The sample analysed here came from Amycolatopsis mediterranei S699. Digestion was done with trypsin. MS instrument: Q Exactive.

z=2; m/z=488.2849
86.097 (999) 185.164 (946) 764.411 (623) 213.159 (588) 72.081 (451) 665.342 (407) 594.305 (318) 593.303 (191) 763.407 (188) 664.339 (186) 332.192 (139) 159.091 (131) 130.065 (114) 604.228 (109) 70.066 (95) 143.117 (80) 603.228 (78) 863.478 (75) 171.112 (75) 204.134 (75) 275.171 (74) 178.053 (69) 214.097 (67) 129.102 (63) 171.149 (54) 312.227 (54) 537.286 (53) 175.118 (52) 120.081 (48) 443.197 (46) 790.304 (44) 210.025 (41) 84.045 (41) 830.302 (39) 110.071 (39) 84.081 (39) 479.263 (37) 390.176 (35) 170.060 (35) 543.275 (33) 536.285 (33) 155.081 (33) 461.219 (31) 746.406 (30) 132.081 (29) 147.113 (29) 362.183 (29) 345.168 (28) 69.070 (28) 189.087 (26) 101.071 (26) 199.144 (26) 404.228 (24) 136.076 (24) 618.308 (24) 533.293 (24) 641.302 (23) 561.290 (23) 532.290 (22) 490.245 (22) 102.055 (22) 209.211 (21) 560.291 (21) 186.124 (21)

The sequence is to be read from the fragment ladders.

The precursor at m/z 488.2849, charge 2+, has a neutral mass of 974.555 Da.

y ladder from the C-terminus, baseline water + proton = 19.018:
y1 147.113: +128.095 = K
y2 204.134: +57.021 = G
y3 275.171: +71.037 = A
y4 332.192: +57.021 = G
y5 479.263: +147.071 = F
y6 536.285: +57.022 = G
y7 593.303: +57.018 = G
y8 664.339: +71.036 = A
y9 763.407: +99.068 = V
Spacing between the final y ion and MH+: 212.16 = a gap that could be L/I + V

Starting from a proton (1.007), the b series reads from the N-terminus:
b2 213.159: +212.152 = a gap that could be L/I + V
b3 312.227: +99.068 = V

Combined: [212.152 Da]VAGGFGAGK. These steps give only the mass of each gap.

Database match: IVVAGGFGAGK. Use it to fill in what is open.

- IV: calculated 212.152, observed 212.152
Total: 974.555 Da calculated, 974.555 Da from the precursor.

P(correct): 99%
Peaks accounted for:
mz,ion
147.113,y1
204.134,y2
275.171,y3
332.192,y4
479.263,y5
536.285,y6
593.303,y7
664.339,y8
763.407,y9
213.159,b2
312.227,b3
129.102,y1-H2O
186.124,y2-H2O
185.164,a2
143.117,VA-CO internal
171.112,VA internal
171.149,VV-CO internal
199.144,VV internal
72.081,imm(V)
84.081,imm(K-NH3)
86.097,imm(L/I)
120.081,imm(F)